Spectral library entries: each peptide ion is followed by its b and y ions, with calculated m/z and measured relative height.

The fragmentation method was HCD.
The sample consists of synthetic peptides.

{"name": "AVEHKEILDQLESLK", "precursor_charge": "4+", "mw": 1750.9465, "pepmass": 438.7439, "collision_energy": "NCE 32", "peaks": [[147.11, 73, "y1"], [171.11, 23, "b2"], [260.20, 28, "y2"], [295.18, 4, "y5^2"], [300.16, 2, "b3"], [345.85, 2, "b9^3"], [347.23, 60, "y3"], [347.68, 3, "b6^2"], [404.22, 15, "b7^2"], [426.23, 1, "b11^3"], [437.21, 9, "b4"], [460.76, 15, "b8^2"], [476.27, 100, "y4"], [518.28, 43, "b9^2"], [565.31, 6, "b5"], [582.31, 8, "b10^2"], [589.36, 27, "y5"], [658.38, 1, "y11^2"], [694.35, 16, "b6"], [807.44, 24, "b7"], [832.44, 1, "y7"], [920.52, 9, "b8"], [1035.55, 5, "b9"]]}

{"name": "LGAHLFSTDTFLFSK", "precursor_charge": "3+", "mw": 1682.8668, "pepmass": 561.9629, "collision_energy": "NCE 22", "peaks": [[147.11, 26, "y1"], [171.11, 22, "b2"], [234.14, 20, "y2"], [242.15, 11, "b3"], [321.19, 24, "y5^2"], [371.71, 40, "y6^2"], [381.21, 59, "y3"], [429.22, 17, "y7^2"], [471.74, 100, "b9^2"], [479.75, 12, "y8^2"], [494.30, 93, "y4"], [522.26, 57, "b10^2"], [523.26, 19, "y9^2"], [595.80, 17, "b11^2"], [641.37, 86, "y5"], [652.34, 19, "b12^2"], [726.39, 32, "b7"], [742.41, 80, "y6"], [785.90, 50, "y14^2"], [857.44, 56, "y7"], [942.47, 36, "b9"], [958.49, 25, "y8"], [1043.52, 21, "b10"]]}

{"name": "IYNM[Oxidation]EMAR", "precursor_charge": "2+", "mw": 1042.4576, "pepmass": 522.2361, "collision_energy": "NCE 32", "peaks": [[175.12, 19, "y1"], [246.16, 24, "y2"], [277.15, 22, "b2"], [377.20, 19, "y3"], [384.16, 15, "y6^2"], [391.20, 6, "b3"], [465.69, 16, "y7^2"], [506.24, 24, "y4"], [653.27, 20, "y5"], [767.32, 100, "y6"], [930.38, 53, "y7"]]}